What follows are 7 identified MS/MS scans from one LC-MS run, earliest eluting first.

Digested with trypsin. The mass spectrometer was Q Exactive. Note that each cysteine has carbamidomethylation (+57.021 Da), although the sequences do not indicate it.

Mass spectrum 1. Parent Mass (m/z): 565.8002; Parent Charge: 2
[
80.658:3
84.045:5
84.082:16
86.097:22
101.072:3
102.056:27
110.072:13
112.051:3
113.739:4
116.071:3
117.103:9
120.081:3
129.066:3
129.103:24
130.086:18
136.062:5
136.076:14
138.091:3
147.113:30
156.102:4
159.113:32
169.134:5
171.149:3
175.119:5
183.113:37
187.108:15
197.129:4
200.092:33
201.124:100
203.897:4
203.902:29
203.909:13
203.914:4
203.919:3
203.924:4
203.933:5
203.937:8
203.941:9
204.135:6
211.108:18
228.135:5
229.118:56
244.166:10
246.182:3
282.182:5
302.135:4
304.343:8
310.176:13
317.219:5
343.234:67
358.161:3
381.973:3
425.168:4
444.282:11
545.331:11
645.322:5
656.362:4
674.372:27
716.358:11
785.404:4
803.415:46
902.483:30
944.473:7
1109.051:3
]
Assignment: EVVEETTPVK
Chance of being right: 99%
Modifications: none; Neutral mass: 1129.586 Da
Assigned peaks: [(84.045, "imm. E-H2O"), (84.082, "imm. K-NH3"), (102.056, "a1"), (129.103, "y1-H2O"), (130.086, "y1-NH3"), (147.113, "y1"), (169.134, "int PV-CO"), (197.129, "int PV"), (201.124, "a2"), (211.108, "b2-H2O"), (229.118, "b2"), (246.182, "y2"), (310.176, "b3-H2O"), (343.234, "y3"), (358.161, "int VEE"), (444.282, "y4"), (545.331, "y5"), (656.362, "y6-H2O"), (674.372, "y6"), (785.404, "y7-H2O"), (803.415, "y7"), (902.483, "y8")]

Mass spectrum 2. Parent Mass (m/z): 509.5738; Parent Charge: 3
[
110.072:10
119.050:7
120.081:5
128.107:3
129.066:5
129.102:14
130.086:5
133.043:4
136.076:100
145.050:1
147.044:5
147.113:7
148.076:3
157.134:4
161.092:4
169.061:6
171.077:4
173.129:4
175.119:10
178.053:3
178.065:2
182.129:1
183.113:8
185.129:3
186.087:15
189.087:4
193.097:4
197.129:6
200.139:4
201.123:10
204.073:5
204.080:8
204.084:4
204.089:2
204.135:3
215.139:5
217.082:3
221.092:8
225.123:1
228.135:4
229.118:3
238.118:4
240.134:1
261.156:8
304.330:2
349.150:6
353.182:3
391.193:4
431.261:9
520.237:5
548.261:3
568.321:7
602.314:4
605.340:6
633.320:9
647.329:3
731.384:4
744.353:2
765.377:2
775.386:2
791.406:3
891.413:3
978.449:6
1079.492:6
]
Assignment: YGQVTSCYHGLGGK
Chance of being right: 99%
Modifications: only the fixed ones; Neutral mass: 1525.700 Da
Assigned peaks: [(110.072, "imm. H"), (129.102, "y1-H2O"), (130.086, "y1-NH3"), (133.043, "imm. C(cam)"), (136.076, "imm. Y"), (147.113, "y1"), (161.092, "int TS-CO"), (171.077, "int TS-H2O"), (173.129, "int VT-CO"), (183.113, "int VT-H2O"), (186.087, "int GQ"), (189.087, "int TS"), (193.097, "a2"), (200.139, "int QV-CO"), (201.123, "int VT"), (204.135, "y2"), (221.092, "b2"), (228.135, "int QV"), (261.156, "y3"), (349.150, "b3"), (431.261, "y5"), (568.321, "y6"), (731.384, "y7"), (891.413, "y8"), (978.449, "y9"), (1079.492, "y10")]

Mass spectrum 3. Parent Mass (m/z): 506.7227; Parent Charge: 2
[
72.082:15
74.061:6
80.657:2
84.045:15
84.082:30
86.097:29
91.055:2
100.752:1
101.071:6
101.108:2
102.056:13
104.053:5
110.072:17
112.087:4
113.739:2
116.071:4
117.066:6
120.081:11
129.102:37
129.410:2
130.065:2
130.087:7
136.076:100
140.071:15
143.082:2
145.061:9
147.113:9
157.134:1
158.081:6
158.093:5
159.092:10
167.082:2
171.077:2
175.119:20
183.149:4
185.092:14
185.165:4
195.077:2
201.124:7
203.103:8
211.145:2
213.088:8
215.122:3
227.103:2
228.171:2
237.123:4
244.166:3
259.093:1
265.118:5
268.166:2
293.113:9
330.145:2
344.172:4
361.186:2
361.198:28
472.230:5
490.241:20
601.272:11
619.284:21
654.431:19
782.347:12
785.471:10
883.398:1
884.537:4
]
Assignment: ETYEEWR
Chance of being right: 99%
Modifications: none; Neutral mass: 1011.431 Da
Assigned peaks: [(74.061, "imm. T"), (84.045, "imm. E-H2O"), (102.056, "a1"), (112.087, "imm. R-NH3"), (136.076, "imm. Y"), (158.093, "y1-NH3"), (159.092, "imm. W"), (175.119, "y1"), (203.103, "a2"), (213.088, "b2-H2O"), (237.123, "int TY-CO"), (259.093, "int EE"), (265.118, "int TY"), (293.113, "int YE"), (344.172, "y2-NH3"), (361.198, "y2"), (472.230, "y3-H2O"), (490.241, "y3"), (601.272, "y4-H2O"), (619.284, "y4"), (782.347, "y5"), (883.398, "y6")]

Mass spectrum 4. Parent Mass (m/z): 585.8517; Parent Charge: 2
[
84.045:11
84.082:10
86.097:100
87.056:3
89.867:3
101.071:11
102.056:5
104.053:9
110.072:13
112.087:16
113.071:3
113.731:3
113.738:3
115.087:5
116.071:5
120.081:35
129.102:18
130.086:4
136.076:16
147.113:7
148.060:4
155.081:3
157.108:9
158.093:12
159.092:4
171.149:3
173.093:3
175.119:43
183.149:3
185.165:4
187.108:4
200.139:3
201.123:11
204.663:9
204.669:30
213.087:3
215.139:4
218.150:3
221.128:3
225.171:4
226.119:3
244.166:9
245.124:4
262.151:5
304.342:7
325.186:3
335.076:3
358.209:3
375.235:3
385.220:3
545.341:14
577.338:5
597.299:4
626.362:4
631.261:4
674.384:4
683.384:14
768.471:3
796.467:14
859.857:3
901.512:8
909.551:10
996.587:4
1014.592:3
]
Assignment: RINLEGILSR
Chance of being right: 99%
Modifications: none; Neutral mass: 1169.689 Da
Assigned peaks: [(84.045, "imm. E-H2O"), (86.097, "imm. L/I"), (87.056, "imm. N"), (102.056, "imm. E"), (112.087, "imm. R-NH3"), (157.108, "y1-H2O"), (158.093, "y1-NH3"), (175.119, "y1"), (201.123, "int LS"), (245.124, "y2-NH3"), (262.151, "y2"), (358.209, "y3-NH3"), (375.235, "y3"), (545.341, "y5"), (577.338, "precursor-NH3^2"), (626.362, "b5"), (674.384, "y6"), (683.384, "b6"), (768.471, "a7"), (796.467, "b7"), (901.512, "y8"), (909.551, "b8"), (996.587, "b9"), (1014.592, "y9")]

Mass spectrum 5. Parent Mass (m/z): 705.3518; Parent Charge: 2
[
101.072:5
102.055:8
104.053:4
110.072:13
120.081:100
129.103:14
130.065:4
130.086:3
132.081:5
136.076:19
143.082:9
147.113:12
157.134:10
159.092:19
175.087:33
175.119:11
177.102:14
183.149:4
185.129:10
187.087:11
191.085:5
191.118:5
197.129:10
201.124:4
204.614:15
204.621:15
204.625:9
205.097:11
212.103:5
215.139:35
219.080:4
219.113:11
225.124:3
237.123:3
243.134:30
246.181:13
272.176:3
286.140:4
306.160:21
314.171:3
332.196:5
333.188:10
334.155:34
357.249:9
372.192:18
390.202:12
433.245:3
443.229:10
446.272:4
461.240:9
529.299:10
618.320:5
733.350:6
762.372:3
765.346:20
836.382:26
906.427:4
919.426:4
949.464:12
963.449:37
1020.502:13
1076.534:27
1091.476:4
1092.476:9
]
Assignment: ELFALAGSMEDVK
Chance of being right: 99%
Modifications: none; Neutral mass: 1408.689 Da
Assigned peaks: [(102.055, "a1"), (104.053, "imm. M"), (120.081, "imm. F"), (129.103, "y1-H2O"), (130.086, "y1-NH3"), (147.113, "y1"), (157.134, "int AL-CO"), (185.129, "int AL"), (191.085, "int SM-CO"), (191.118, "int FA-CO"), (215.139, "a2"), (219.080, "int SM"), (219.113, "int FA"), (225.124, "b2-H2O"), (243.134, "b2"), (246.181, "y2"), (332.196, "int LFA"), (372.192, "b3-H2O"), (390.202, "b3"), (433.245, "a4"), (443.229, "b4-H2O"), (461.240, "b4"), (765.346, "y7"), (836.382, "y8"), (949.464, "y9"), (1020.502, "y10")]

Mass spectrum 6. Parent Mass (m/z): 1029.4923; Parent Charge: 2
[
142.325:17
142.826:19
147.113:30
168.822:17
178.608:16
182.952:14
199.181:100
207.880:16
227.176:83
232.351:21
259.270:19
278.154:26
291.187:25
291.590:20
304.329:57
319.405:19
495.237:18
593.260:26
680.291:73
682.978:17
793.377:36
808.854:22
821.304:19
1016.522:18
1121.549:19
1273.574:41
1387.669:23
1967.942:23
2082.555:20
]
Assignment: ILENSDIFDFALSAEDMK
Chance of being right: 90%
Modifications: none; Neutral mass: 2056.970 Da
Assigned peaks: [(147.113, "y1"), (199.181, "a2"), (227.176, "b2"), (278.154, "y2"), (593.260, "y5"), (680.291, "y6"), (793.377, "y7"), (1273.574, "y11")]

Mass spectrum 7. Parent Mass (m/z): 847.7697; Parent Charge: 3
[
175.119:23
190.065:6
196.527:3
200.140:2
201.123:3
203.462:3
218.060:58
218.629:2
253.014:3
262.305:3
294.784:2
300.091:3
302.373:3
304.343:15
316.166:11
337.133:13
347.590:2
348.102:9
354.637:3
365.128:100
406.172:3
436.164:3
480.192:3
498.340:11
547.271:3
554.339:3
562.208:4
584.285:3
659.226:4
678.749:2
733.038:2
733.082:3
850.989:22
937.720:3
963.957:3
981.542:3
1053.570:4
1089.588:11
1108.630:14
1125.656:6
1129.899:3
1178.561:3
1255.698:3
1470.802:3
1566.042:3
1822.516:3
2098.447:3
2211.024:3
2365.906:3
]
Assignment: CGFAGSNFPAFIFPSMVGRPIIR
Chance of being right: 90%
Modifications: only the fixed ones; Neutral mass: 2540.287 Da
Assigned peaks: [(175.119, "y1"), (190.065, "a2"), (218.060, "b2"), (316.166, "int FPA"), (337.133, "a3"), (365.128, "b3"), (406.172, "int GSNF"), (436.164, "b4"), (498.340, "y4"), (562.208, "b6-H2O"), (850.989, "y15^2"), (981.542, "y17^2"), (1053.570, "y19^2"), (1108.630, "y10-NH3"), (1125.656, "y10"), (1255.698, "y11-NH3")]